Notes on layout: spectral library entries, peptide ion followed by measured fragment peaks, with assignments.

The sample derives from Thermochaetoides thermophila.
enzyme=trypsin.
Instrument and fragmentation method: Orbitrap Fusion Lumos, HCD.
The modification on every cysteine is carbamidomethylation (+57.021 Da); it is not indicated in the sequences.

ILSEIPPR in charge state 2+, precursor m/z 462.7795
183.113; 4.8
189.086; 3.6
191.081; 13.1
197.128; 7.7
199.071; 3.7
199.180; 50.0 = a2
201.123; 3.4
205.098; 2.4
215.139; 2.9
217.081; 12.0
223.108; 3.6
225.711; 2.5
226.118; 3.4
227.065; 2.2
227.175; 13.6 = b2
229.118; 2.8
231.113; 3.3
244.165; 2.3
251.103; 6.5
254.113; 8.5
259.138; 3.0
282.108; 6.0
303.178; 3.1
312.156; 4.0
318.987; 2.8
322.155; 20.4
341.017; 6.8
347.204; 9.1
350.149; 19.6
352.197; 10.6 = y3-NH3
359.028; 66.7
367.252; 2.4
369.224; 30.7 = y3
383.155; 2.6
393.143; 2.4
411.149; 5.1
416.261; 7.6
429.088; 19.7
430.088; 20.9
443.248; 3.2 = b4
444.145; 2.6
445.173; 3.7
445.205; 7.8
453.259; 3.8
482.308; 18.3 = y4
515.330; 7.4
520.231; 2.8
585.785; 2.8
599.387; 18.6
611.351; 10.9 = y5
627.382; 3.3
634.311; 2.9
644.371; 6.2
698.382; 100.0 = y6
708.365; 2.9
710.422; 3.5
724.424; 4.0
727.448; 12.5
808.397; 3.0
811.467; 17.3 = y7
826.517; 6.6
Assignment confidence: firm, 99%

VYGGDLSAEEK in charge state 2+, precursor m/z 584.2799
193.097; 1.1 = YG-CO internal
221.092; 3.6 = YG internal
235.144; 58.9 = a2
240.134; 1.1
258.145; 2.4 = y2-H2O
263.139; 12.2 = b2
276.155; 3.5 = y2
315.166; 1.3
320.161; 2.0 = b3
343.160; 1.2 = GGDL internal
387.188; 2.7 = y3-H2O
393.141; 2.0 = YGGD internal
405.198; 3.6 = y3
430.193; 1.1
476.235; 6.2 = y4
534.746; 4.9 = y10++
563.267; 10.4 = y5
612.263; 2.0
630.273; 2.8
676.351; 9.2 = y6
741.305; 1.1
759.315; 2.3
791.378; 4.3 = y7
848.399; 10.8 = y8
887.411; 2.7 = y9-H2O
905.420; 100.0 = y9
1068.483; 27.4 = y10
Assignment confidence: firm, 99%

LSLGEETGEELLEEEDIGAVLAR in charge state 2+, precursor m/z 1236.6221
187.071; 20.1 = GE internal
246.156; 13.9 = y2
299.884; 11.4
316.114; 26.3 = GEE internal
359.240; 34.7 = y3
370.842; 12.9
382.573; 11.4
421.737; 11.2
446.297; 11.0
458.307; 12.6 = y4
481.189; 12.0
500.067; 9.6
529.348; 11.1 = y5
586.366; 73.7 = y6
699.450; 36.7 = y7
785.329; 11.8
814.475; 31.5 = y8
845.350; 14.4
943.518; 37.0 = y9
1045.460; 17.6 = b10
1072.563; 58.2 = y10
1183.598; 19.5 = y11-H2O
1201.604; 100.0 = y11
1314.688; 79.5 = y12
1427.770; 28.8 = y13
1428.776; 42.6 = y13 isotope
1556.815; 48.5 = y14
1686.871; 13.1
1742.876; 49.0 = y16
1843.926; 26.2 = y17
1844.921; 48.5 = y17 isotope
1891.176; 12.9
1973.969; 20.6
Assignment confidence: firm, 99%